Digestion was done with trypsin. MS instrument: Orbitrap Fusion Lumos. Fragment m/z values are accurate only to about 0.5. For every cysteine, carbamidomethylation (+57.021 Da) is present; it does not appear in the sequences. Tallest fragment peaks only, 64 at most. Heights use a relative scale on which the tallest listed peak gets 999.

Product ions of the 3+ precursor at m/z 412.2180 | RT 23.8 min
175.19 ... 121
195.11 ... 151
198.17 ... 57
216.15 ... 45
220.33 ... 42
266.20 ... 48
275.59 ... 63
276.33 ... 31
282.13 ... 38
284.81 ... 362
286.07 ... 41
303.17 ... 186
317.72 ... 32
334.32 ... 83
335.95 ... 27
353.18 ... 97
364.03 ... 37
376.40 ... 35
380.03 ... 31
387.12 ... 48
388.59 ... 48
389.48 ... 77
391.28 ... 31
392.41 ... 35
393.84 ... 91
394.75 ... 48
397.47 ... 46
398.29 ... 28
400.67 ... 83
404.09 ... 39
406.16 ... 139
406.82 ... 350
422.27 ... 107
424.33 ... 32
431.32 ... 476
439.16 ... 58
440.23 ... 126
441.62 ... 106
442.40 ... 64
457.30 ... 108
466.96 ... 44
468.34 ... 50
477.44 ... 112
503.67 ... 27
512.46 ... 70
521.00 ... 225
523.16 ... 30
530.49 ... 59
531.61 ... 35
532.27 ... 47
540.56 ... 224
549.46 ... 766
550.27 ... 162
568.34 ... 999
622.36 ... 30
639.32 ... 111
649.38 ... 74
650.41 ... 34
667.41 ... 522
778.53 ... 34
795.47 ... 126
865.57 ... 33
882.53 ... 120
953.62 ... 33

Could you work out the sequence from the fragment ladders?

The uncharged mass of the precursor at m/z 412.2180 (3+) is 1233.632 Da.

y series, C-terminal residue first, counted from water plus a proton (19.018):
y1 175.19: +156.17 = R
y2 303.17: +127.98 = K/Q
y3 431.32: +128.15 = K/Q
y4 568.34: +137.02 = H
y5 667.41: +99.07 = V
y6 795.47: +128.06 = K/Q
y7 882.53: +87.06 = S
y8 953.62: +71.09 = A
Delta (MH+ - last y): 281.02 = a gap (residues unknown)

b ladder from the N-terminus, baseline proton = 1.007:
b2 195.11: +194.10 = tentatively G + H, or P + P, order unknown
b3 282.13: +87.02 = S
b4 353.18: +71.05 = A
b5 440.23: +87.05 = S

Combined: <gap 194.10>SAS(K/Q)VH(K/Q)(K/Q)R. These steps give only the mass of each gap.

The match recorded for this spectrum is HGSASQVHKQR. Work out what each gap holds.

194.10: HG, 194.080 by calculation
Whole peptide: calculated 1233.633 Da, measured 1233.632.

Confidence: 99%
Annotation: 568.34 [y(4)] | 549.46 [y(10)++] | 667.41 [y(5)] | 431.32 [y(3)] | 284.81 [b(6)++] | 521.00 [y(9)++] | 540.56 [y(10)-H2O++] | 303.17 [y(2)] | 195.11 [b(2)] | 406.16 [p-H2O+++] | 795.47 [y(6)] | 440.23 [b(5)] | 175.19 [y(1)] | 882.53 [y(7)] | 477.44 [y(8)++] | 422.27 [b(5)-H2O] | 441.62 [y(7)++] | 353.18 [b(4)] | 393.84 [b(8)-H2O++] | 334.32 [b(7)++ or y(5)++] | 216.15 [y(3)++] | 466.96 [b(9)++] | 282.13 [b(3)] | 953.62 [y(8)]